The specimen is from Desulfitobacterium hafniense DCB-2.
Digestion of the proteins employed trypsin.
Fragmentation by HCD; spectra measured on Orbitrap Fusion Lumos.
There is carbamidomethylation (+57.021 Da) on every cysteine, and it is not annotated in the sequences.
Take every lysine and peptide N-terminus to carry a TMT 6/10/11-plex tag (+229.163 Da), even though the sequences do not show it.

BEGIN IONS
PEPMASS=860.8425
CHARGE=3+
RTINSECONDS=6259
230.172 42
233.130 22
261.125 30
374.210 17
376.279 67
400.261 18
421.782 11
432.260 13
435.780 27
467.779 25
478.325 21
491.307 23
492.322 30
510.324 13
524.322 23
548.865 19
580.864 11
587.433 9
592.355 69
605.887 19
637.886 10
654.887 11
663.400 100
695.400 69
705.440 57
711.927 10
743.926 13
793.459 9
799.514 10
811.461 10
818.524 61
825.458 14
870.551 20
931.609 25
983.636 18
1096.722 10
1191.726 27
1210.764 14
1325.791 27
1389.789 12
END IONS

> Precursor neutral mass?
2579.506 Da, i.e. (m/z − 1.00728) × 3.

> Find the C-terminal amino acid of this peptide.
Lysine [K].

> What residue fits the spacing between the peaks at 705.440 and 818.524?
Peak-to-peak difference 113.084; matches leucine or isoleucine (L/I), residue mass 113.084.

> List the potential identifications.
KM[Oxidation]EAILNDPYILITDK - 0.99

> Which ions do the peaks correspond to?
tag ion = 230.172; int. PY-CO = 233.130; int. PY = 261.125; int. PYI = 374.210; y1 = 376.279; b3^2 = 432.260; b4^2 = 467.779; y2 = 491.307; b5^2 = 524.322; b6^2 = 580.864; b1 = 587.433; y3 = 592.355; b7^2 = 637.886; b8^2 = 695.400; y4 = 705.440; b9^2 = 743.926; b3-CH4SO = 799.514; y5 = 818.524; b10^2 = 825.458; b4-CH4SO = 870.551; y6 = 931.609; b5-CH4SO = 983.636; b6-CH4SO = 1096.722; y8 = 1191.726; b7-CH4SO = 1210.764; b8-CH4SO = 1325.791; b8 = 1389.789

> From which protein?
Chaperonin GroEL (groEL, B8FNT7), residues 208 to 223.